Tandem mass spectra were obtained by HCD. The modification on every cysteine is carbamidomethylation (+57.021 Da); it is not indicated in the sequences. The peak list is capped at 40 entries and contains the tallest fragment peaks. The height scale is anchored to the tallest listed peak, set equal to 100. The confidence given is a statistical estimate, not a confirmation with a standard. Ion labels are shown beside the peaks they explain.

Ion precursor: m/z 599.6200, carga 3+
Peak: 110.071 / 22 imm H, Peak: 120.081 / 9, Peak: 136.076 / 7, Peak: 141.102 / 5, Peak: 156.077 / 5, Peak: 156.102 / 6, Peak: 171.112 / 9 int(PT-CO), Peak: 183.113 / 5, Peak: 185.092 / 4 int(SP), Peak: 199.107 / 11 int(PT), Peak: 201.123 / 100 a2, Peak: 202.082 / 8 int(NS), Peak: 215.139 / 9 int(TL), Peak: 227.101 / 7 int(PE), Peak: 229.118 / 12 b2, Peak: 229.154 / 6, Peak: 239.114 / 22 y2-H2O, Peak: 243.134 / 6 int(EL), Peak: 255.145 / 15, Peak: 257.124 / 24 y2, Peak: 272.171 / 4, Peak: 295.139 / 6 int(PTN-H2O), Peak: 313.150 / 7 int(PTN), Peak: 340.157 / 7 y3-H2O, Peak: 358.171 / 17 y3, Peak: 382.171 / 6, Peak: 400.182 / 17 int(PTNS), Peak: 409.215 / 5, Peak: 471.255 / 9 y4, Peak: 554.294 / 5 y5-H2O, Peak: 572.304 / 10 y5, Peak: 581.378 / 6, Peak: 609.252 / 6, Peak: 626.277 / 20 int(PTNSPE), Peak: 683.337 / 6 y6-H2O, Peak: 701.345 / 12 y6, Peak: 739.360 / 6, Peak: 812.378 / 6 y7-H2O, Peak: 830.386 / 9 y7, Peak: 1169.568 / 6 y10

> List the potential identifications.
DIPTNSPELEETLTHT
Confidence: very likely
Competing matches: none

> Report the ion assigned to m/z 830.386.
For m/z 830.386, the assignment is y7: the last 7 residues (EETLTHT), charge 1+.

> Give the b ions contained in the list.
b2.

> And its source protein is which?
Kininogen-1 (KNG1, P01042), residues 270 to 285.

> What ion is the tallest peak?
m/z 201.123 represents a2, namely the first 2 residues (DI), charge 1+, minus CO.